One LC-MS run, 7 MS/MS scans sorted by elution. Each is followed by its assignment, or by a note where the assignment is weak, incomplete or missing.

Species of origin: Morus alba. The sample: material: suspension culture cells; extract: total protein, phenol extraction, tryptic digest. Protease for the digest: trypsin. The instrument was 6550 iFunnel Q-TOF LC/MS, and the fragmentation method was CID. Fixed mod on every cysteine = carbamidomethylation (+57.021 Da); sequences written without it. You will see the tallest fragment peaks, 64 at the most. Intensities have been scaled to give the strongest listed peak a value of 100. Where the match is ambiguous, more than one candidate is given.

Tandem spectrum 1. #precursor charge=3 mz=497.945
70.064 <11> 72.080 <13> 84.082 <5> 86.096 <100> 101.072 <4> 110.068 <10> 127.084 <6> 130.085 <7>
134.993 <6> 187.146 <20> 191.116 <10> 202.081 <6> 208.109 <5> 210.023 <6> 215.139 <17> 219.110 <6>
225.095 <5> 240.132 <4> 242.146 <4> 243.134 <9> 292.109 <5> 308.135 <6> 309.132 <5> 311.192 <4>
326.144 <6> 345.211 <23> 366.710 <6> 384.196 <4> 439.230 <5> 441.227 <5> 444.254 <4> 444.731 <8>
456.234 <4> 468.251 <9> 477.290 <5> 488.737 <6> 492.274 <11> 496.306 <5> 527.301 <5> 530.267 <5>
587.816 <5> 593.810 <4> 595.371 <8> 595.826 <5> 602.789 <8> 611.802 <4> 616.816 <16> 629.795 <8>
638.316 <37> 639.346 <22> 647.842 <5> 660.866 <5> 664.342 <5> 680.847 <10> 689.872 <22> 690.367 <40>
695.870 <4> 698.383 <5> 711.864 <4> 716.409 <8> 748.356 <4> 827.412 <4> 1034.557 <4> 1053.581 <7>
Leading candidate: ITSHPLQELQPTK (90%)
Molecular formula: C66H110N18O21; Measured neutral mass: 1490.813 Da
Explained peaks: 86.096 is Imm-L/I | 345.211 is y3 | 639.346 is y11++ | 689.872 is y12++ | 187.146 is a2 | 215.139 is b2 | 492.274 is precursor-NH3+++ | 70.064 is Imm-P | 110.068 is Imm-H | 243.134 is EL internal | 444.731 is b8-H2O++ | 130.085 is y1-NH3 | 1053.581 is y9 | 326.144 is TSH internal | 308.135 is TSH-H2O internal | 84.082 is Imm-K-NH3 | 595.826 is y10++ | 664.342 is b12-H2O++ | 698.383 is y6-NH3 | 439.230 is b4 | 527.301 is y9++ | 101.072 is Imm-Q

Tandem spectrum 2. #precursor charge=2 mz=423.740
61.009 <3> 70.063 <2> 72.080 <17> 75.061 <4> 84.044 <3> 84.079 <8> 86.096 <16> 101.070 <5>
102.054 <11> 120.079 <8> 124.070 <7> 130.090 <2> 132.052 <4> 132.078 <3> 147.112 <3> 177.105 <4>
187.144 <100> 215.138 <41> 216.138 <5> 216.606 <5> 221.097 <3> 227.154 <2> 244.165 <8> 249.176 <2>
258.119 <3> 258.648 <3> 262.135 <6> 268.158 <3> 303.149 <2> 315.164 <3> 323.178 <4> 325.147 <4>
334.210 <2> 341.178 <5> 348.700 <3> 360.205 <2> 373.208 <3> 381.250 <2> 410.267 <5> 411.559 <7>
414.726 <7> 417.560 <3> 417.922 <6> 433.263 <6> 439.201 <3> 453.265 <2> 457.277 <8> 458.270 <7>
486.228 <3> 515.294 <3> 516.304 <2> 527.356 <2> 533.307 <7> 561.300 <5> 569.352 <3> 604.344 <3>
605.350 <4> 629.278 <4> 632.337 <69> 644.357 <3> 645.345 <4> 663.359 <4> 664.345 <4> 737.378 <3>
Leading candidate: TIAWLDK (80%)
Measured neutral mass: 845.465 Da
Explained peaks: 187.144 is a2 | 632.337 is y5 | 215.138 is b2 | 86.096 is Imm-L/I | 262.135 is y2 | 561.300 is y4 | 147.112 is y1

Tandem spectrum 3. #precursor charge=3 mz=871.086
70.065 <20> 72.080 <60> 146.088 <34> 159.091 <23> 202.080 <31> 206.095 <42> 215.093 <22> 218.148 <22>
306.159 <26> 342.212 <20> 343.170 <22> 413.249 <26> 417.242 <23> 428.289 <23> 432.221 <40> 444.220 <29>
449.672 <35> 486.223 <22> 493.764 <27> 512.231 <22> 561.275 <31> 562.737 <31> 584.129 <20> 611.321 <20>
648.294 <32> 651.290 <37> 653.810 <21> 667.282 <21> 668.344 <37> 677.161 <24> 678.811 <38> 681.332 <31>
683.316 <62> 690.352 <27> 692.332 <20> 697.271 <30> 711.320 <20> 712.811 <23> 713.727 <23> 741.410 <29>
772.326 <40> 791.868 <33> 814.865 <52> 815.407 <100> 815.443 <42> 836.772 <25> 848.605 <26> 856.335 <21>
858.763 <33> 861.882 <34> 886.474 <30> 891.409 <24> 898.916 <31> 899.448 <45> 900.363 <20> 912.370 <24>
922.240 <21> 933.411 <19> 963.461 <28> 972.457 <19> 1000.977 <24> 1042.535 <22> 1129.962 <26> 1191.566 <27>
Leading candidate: AAVQTMSNHTDQVWGVAFGPAGGPGR (60%)
Measured neutral mass: 2610.236 Da
Explained peaks: 815.407 is y9 | 683.316 is b13-H2O++ | 72.080 is Imm-V | 668.344 is y8 | 898.916 is b17++ | 963.461 is b18-H2O++ | 306.159 is y7++ | 1000.977 is b19++ | 159.091 is Imm-W | 512.231 is b10-H2O++ | 1042.535 is y12 | 70.065 is Imm-P | 611.321 is y7 | 972.457 is b18++

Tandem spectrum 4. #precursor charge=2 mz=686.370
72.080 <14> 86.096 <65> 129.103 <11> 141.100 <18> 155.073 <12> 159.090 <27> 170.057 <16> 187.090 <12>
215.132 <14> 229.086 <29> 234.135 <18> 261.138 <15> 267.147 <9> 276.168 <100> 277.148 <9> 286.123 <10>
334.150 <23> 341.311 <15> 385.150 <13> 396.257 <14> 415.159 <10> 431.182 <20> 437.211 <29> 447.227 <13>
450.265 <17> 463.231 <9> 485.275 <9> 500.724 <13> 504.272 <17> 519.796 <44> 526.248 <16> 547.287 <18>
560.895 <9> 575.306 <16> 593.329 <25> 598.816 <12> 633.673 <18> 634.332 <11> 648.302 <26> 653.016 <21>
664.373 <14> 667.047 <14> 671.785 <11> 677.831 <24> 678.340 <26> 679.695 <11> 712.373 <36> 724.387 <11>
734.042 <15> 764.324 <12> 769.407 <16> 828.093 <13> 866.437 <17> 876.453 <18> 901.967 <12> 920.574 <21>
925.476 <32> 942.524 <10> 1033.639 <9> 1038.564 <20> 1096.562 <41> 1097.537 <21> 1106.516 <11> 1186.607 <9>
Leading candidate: WFLNVHAIDTR (90%)
Molecular formula: C64H94N18O16; Measured neutral mass: 1370.725 Da
Explained peaks: 276.168 is y2 | 86.096 is Imm-L/I | 519.796 is y9++ | 1096.562 is b9 | 712.373 is y6 | 925.476 is y8 | 437.211 is HAID internal | 159.090 is Imm-W | 593.329 is y10++ | 334.150 is b2 | 1038.564 is y9 | 504.272 is y4 | 575.306 is y5 | 72.080 is Imm-V

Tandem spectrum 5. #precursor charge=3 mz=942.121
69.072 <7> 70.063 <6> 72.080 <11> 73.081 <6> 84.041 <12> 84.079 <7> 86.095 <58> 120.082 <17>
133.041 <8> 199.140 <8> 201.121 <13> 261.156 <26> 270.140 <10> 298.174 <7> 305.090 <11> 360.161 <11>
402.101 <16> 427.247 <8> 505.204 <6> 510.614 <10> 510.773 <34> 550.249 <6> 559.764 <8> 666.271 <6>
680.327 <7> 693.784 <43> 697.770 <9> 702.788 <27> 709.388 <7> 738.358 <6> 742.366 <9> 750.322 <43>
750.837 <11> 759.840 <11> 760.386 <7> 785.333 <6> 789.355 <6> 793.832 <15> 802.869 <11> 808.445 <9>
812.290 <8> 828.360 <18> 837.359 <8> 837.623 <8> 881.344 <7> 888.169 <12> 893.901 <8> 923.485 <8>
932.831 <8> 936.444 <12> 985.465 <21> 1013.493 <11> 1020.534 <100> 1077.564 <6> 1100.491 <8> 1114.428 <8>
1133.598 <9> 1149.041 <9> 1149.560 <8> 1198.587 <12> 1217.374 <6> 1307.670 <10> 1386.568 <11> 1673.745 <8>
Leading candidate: LPSPM[Oxidation]GESAVDCGSLSSLPDVSFTIGGK (90%)
Molecular formula: C120H194N30O44S2; Measured neutral mass: 2823.341 Da
Explained peaks: 1020.534 is y10 | 86.095 is Imm-L/I | 510.773 is y10++ | 261.156 is y3 | 985.465 is b10 | 120.082 is Imm-F | 201.121 is SL internal | 936.444 is precursor-NH3+++ | 1386.568 is b14-H2O | 72.080 is Imm-V | 305.090 is CGS internal | 1307.670 is y13 | 1133.598 is y11 | 808.445 is y8 | 1100.491 is b11 | 133.041 is Imm-C(cam) | 923.485 is y9 | 1673.745 is b17-H2O | 709.388 is y7 | 298.174 is b3 | 70.063 is Imm-P

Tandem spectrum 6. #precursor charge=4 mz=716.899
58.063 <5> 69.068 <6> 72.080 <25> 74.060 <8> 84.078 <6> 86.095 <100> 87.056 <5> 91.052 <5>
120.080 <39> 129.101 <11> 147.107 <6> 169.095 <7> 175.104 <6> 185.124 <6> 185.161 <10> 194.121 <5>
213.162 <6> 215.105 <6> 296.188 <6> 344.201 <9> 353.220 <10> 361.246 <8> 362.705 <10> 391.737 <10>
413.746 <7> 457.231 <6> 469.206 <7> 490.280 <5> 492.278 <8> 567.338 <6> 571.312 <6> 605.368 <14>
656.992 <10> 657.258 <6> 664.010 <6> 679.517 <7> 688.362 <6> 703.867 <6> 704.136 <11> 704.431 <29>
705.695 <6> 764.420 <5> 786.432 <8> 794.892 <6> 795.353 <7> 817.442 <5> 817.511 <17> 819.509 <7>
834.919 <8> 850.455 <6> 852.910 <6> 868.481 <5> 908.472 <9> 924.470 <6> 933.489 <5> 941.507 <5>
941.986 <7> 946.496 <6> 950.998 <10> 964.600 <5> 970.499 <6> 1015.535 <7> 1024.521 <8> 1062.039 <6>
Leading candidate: VLKDTTTLEENKVVENSFIVIMITK (90%)
Molecular formula: C128H218N30O41S; Measured neutral mass: 2863.567 Da
Explained peaks: 86.095 is Imm-L/I | 120.080 is Imm-F | 704.431 is y6 | 72.080 is Imm-V | 817.511 is y7 | 605.368 is y5 | 129.101 is y1-H2O | 950.998 is b17++ | 344.201 is VIM internal | 1024.521 is b18++ | 74.060 is y1++ | 492.278 is y4 | 361.246 is y3 | 941.986 is b17-H2O++ | 1015.535 is b18-H2O++ | 213.162 is b2 | 850.455 is b15++ | 87.056 is Imm-N | 964.600 is y8

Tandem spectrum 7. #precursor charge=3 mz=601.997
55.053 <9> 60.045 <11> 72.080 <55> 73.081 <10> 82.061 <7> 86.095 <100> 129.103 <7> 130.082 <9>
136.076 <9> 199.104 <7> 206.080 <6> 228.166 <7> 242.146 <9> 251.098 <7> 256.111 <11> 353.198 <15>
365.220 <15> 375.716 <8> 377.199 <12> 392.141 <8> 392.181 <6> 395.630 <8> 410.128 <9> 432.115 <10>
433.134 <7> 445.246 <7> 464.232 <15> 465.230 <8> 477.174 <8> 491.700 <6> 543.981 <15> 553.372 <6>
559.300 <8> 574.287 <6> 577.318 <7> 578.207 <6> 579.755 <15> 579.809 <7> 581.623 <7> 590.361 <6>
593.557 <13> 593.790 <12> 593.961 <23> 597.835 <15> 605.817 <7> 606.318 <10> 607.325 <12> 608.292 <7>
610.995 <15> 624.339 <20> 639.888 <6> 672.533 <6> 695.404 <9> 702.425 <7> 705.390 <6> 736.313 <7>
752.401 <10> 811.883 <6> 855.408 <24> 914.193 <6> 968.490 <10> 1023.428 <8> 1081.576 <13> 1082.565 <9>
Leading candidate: EPLANVVLLDYISTEK (90%)
Molecular formula: C82H134N18O27; Measured neutral mass: 1802.969 Da
Explained peaks: 86.095 is Imm-L/I | 72.080 is Imm-V | 855.408 is y7 | 624.339 is b6 | 464.232 is y4 | 1081.576 is y9 | 377.199 is y3 | 60.045 is Imm-S | 606.318 is b6-H2O | 968.490 is y8 | 136.076 is Imm-Y | 465.230 is YIST internal | 199.104 is a2 | 129.103 is y1-H2O | 577.318 is y5 | 705.390 is b7-H2O | 392.181 is LDY internal